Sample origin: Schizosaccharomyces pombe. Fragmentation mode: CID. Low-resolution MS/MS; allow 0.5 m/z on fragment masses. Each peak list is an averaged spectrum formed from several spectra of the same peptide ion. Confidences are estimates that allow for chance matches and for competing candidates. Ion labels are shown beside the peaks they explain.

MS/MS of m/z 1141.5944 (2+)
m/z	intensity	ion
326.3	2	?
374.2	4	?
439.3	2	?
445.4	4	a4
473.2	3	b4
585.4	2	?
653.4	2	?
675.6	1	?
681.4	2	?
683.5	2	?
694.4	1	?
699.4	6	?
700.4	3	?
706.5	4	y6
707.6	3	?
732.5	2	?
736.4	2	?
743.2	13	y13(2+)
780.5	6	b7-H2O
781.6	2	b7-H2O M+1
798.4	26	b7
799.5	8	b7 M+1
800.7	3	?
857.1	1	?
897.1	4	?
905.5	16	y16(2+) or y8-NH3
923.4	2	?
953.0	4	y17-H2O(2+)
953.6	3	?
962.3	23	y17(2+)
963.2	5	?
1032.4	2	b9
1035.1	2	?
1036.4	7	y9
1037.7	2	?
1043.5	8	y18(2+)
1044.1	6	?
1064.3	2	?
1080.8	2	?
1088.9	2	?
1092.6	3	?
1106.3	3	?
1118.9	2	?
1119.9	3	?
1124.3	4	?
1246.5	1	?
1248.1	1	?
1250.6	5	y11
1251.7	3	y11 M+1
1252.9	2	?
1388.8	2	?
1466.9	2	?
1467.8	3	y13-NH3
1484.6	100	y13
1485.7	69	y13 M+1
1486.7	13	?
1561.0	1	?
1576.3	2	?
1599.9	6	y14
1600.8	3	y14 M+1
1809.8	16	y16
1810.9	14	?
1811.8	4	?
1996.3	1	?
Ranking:
1) VPYLPLDPHDVNSEYAAIIR (confidence 99%)
Mods: none; Matched intensity: 73%; Cleavages seen: 8 of 19; Organism: Schizosaccharomyces pombe; Order not fixed by the main ion series: V1-P2, P5-L6, P8-H9, D10-V11, N12-E14, Y15-R20